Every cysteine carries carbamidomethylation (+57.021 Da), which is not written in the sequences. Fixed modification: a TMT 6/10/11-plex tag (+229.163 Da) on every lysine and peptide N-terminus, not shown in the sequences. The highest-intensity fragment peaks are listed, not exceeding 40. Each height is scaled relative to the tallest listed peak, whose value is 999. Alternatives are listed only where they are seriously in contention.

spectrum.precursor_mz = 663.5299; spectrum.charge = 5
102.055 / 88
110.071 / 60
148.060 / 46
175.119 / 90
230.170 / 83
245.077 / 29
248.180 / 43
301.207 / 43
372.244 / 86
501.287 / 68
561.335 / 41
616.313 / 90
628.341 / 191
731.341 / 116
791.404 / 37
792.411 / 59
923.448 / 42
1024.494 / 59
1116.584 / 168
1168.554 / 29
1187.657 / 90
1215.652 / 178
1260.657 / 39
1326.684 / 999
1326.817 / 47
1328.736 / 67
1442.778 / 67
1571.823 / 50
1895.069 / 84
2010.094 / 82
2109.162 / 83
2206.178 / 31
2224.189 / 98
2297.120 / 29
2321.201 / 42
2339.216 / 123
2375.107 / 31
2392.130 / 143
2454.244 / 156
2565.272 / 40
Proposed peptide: AAEDDEDDDVDTKKQKTDEDD
How sure: firm, 99%
Modifications: only the fixed ones
Elemental formula: C125[13C]16H225N29[15N]4O57
Share of listed intensity explained: 33%
Bonds covered: 11 of 20
Source protein: Prothymosin alpha (PTMA, P06454)
Order taken from the database: T12-D21
Marked peaks: 102.06 (imm E) | 230.17 (whole tag) | 301.21 (b1) | 372.24 (b2) | 501.29 (b3) | 616.31 (b4) | 731.34 (b5) | 1895.07 (y10) | 2010.09 (y11) | 2109.16 (y12) | 2206.18 (y13-18) | 2224.19 (y13) | 2321.20 (y14-18) | 2339.22 (y14) | 2454.24 (y15) | 2565.27 (y16-18)

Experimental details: The sample comes from Homo sapiens. Experimental condition: material: esophageal biopsy; multiplexed: Barrett's esophagus, paired adjacent normal and non-Barrett's control biopsies. Digestion of the proteins employed trypsin. The mass spectrometer was Q Exactive HF-X. Where isotope peaks gave a fragment's charge, it was converted to its singly charged m/z.